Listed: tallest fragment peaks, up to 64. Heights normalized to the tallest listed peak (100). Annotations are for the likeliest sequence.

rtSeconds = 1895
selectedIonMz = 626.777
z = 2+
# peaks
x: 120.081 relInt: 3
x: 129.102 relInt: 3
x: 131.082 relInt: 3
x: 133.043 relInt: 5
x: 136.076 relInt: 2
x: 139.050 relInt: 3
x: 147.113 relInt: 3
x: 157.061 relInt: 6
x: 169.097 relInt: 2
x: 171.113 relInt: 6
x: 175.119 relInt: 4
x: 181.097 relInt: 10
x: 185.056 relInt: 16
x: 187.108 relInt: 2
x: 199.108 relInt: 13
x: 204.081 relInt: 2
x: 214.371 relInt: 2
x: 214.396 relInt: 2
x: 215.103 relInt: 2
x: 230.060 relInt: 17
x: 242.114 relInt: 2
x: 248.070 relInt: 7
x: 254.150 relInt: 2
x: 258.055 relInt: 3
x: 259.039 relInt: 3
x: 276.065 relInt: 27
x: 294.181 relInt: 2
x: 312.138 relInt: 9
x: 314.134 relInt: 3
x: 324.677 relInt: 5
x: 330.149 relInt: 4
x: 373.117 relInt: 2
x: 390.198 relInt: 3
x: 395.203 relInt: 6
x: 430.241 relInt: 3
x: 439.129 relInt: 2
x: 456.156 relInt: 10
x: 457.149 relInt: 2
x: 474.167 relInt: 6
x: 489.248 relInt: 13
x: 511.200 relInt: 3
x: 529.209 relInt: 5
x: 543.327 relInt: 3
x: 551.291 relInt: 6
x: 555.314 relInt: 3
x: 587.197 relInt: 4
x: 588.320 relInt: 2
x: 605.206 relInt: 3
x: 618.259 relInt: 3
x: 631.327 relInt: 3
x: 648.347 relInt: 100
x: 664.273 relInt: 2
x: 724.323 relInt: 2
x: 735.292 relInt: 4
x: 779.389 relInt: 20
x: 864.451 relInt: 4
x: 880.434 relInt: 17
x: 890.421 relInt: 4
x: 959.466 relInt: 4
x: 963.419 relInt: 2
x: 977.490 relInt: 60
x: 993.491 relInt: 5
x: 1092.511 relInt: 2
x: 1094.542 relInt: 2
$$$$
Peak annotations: 175.119 -> y1 | 395.203 -> y3 | 551.291 -> y5 | 648.347 -> y6 | 324.677 -> y6²⁺ | 779.389 -> y7 | 390.198 -> y7²⁺ | 880.434 -> y8 | 977.490 -> y9 | 489.248 -> y9²⁺ | 1092.511 -> y10 | 276.065 -> b2 | 373.117 -> b3 | 474.167 -> b4 | 605.206 -> b5 | 631.327 -> y6-NH3 | 258.055 -> b2-H2O | 456.156 -> b4-H2O | 587.197 -> b5-H2O | 133.043 -> a1 | 248.070 -> a2 | 618.259 -> precursor-NH3²⁺ | 171.113 -> int. PT-CO | 181.097 -> int. PT-H2O | 199.108 -> int. PT | 254.150 -> int. PGV | 312.138 -> int. PTM-H2O | 314.134 -> int. DPT | 330.149 -> int. PTM | 136.076 -> Imm-Y
Proposed sequence: C[+57.0215]DPTMPGVYGR
Confidence: 0.99
Modifications: carbamidomethylation on C1
Theoretical neutral mass: 1251.5376 Da
Matched intensity: 74%
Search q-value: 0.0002
Protein match: chymotrypsin (ctrb.3, Q561U4)
Residues: 240-250
Organism: Danio rerio
Residues the ladder does not order: G7-V8, Y9-G10

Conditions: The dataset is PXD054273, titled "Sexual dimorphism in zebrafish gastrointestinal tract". The sample under study is from Danio rerio. The sample: material: gastrointestinal tract. enzyme=trypsin. Acquired on Q Exactive HF with HCD.